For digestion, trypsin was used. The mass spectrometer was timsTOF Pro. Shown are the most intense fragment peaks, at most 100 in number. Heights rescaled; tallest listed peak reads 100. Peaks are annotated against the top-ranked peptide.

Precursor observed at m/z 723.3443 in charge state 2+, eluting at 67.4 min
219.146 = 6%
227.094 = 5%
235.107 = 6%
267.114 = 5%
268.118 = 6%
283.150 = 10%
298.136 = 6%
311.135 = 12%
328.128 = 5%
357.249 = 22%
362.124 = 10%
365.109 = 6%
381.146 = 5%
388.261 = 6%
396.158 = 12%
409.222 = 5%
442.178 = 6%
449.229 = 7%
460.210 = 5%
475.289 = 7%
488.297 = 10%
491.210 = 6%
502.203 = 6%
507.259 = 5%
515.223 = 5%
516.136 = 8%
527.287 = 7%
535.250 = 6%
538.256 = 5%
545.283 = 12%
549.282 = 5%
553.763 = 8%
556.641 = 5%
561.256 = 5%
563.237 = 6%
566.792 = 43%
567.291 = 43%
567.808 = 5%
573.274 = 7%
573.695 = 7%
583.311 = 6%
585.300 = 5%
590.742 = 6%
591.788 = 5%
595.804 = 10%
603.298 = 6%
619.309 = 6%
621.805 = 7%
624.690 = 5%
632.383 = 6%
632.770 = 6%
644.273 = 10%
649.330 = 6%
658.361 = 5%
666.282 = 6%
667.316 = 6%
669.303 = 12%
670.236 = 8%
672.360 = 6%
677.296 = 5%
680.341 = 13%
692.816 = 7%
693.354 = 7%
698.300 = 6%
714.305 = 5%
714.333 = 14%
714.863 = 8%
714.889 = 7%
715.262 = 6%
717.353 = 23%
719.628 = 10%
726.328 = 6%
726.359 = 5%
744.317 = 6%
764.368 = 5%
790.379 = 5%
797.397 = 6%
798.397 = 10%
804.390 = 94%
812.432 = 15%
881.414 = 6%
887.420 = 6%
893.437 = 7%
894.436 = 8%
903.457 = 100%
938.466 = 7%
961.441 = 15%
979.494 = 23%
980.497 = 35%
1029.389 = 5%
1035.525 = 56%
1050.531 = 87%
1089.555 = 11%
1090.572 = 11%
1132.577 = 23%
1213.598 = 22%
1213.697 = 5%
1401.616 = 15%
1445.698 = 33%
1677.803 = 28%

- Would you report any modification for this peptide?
  No, there is none to report.

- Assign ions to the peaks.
  357.249 is y3 +PLK, 488.297 is y4 +M, 717.353 is y6 +DN, 804.390 is y7 +S, 903.457 is y8 +V, 1050.531 is y9 +F, 1213.598 is y10 +Y, 396.158 is b3 +TMY, 585.300 is y5-NH3, 714.333 is parent-H2O++, 442.178 is internal-MYF

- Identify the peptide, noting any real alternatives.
  TMYFVSDNMPLK (confident)